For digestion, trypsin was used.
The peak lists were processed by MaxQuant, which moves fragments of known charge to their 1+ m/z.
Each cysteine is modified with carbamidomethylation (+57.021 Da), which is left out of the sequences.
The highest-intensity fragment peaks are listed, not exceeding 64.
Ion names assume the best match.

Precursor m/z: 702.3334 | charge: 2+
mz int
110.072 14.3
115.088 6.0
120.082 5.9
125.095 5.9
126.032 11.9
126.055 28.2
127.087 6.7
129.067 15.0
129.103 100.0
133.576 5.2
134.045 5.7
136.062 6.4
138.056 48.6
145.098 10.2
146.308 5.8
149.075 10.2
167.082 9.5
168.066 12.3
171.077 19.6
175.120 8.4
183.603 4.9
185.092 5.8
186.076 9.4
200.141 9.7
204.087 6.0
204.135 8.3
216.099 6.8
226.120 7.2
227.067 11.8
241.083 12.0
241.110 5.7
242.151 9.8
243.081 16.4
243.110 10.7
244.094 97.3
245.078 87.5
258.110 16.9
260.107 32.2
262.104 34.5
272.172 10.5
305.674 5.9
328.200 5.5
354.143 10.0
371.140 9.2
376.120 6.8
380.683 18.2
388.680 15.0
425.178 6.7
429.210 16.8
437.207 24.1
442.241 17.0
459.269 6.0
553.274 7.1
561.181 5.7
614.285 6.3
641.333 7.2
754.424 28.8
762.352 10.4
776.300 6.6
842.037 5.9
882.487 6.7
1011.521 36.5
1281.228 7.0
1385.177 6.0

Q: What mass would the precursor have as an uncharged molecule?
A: 1402.652 Da = 2 × (m/z − 1.00728).

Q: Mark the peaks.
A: 134.045 = y1, 262.104 = y2, 200.141 = b2, 328.200 = b3, 442.241 = b4, 641.333 = b6, 754.424 = b7, 882.487 = b8, 1011.521 = b9, 244.094 = y2-H2O, 245.078 = y2-NH3, 376.120 = y3-NH3, 553.274 = b5-NH3

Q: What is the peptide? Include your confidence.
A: AKQNQALQEMQD
Reliability: 0.99
Close rivals: -

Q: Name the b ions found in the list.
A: b2, b3, b4, b6, b7, b8 and b9.

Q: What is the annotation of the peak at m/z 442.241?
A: You are looking at b4 at m/z 442.241, which corresponds to the first 4 residues (AKQN), charge 1+.

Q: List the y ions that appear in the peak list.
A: y1 and y2.